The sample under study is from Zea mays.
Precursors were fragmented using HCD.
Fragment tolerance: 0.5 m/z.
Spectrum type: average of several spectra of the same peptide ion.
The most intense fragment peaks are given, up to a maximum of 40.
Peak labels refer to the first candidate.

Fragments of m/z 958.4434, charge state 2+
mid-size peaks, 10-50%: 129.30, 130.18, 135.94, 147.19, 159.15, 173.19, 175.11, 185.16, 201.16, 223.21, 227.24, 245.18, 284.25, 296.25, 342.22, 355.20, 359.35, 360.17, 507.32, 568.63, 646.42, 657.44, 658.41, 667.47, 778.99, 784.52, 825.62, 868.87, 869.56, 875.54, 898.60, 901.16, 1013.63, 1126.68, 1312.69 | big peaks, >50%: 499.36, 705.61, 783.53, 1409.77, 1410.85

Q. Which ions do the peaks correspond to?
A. y1 at 175.11, y5 at 499.36, y6 at 646.42, y7 at 783.53, y8 at 898.60, y9 at 1013.63, y10 at 1126.68, y11 at 1312.69, y12 at 1409.77, y12^2 at 705.61, y13^2 at 778.99, y15^2 at 901.16, b3 at 360.17, b4 at 507.32, b3-H2O at 342.22, a2 at 185.16, a7 at 875.54, imm W at 159.15, y7 M+1 at 784.52, y12 M+1 at 1410.85

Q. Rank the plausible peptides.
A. DPM(+15.99)FPWLDDHFPVAGR
Conf.: 99%

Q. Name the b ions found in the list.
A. b3 and b4.

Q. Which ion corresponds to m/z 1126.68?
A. That's y10 at m/z 1126.68, in other words the last 10 residues (LDDHFPVAGR), charge 1+.

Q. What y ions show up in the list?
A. y1, y5, y6, y7, y8, y9, y10, y11, y12, y13 and y15.